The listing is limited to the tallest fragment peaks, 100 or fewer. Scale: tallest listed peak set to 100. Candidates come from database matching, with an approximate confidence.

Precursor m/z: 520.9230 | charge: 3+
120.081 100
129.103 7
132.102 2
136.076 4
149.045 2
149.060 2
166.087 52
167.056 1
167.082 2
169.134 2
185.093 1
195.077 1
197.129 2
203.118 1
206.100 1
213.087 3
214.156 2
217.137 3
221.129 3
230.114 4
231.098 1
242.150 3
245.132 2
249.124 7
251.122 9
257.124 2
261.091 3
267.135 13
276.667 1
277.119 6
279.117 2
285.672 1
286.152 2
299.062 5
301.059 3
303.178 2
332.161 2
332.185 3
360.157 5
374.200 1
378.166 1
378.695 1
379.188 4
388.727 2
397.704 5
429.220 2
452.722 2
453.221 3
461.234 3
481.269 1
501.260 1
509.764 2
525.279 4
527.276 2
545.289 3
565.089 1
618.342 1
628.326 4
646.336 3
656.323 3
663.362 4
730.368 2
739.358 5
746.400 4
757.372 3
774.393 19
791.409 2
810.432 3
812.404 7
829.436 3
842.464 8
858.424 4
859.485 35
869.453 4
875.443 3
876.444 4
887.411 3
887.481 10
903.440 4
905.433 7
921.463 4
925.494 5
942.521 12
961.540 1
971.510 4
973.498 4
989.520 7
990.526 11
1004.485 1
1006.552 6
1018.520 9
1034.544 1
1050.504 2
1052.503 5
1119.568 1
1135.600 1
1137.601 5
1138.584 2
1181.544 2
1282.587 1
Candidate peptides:
* REKMTQIMFETF (prob. 99%)
Modified residues: none; Share of listed intensity explained: 60%; Cleavages seen: 8 of 11; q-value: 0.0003
Marked peaks:
- 120.08: imm(F)
- 166.09: y1
- 213.09: int ET-H2O
- 214.16: int QI-CO
- 217.14: int IM-CO
- 230.11: int TQ
- 231.10: int ET
- 242.15: int QI
- 245.13: int IM
- 249.12: y2-H2O
- 251.12: int MF-CO
- 267.14: y2
- 277.12: int FE
- 279.12: int MF
- 286.15: b2
- 378.17: y3-H2O
- 378.70: b6-H2O^2+
- 379.19: b6-NH3^2+
- 509.76: b8^2+
- 527.28: b4-H2O
- 545.29: b4
- 618.34: a5
- 628.33: b5-H2O
- 646.34: b5
- 746.40: a6
- 757.37: b6-NH3
- 774.39: b6
- 859.49: a7
- 887.48: b7
- 990.53: a8
- 1018.52: b8

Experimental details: Species: Homo sapiens. Experimental condition: material: lung tumor tissue; clinical group: non-small cell lung carcinoma; extract: MHC class I immunoprecipitation (W6/32), eluted peptides. The peptides went into the measurement without being digested by a protease. The instrument used was orbitrap.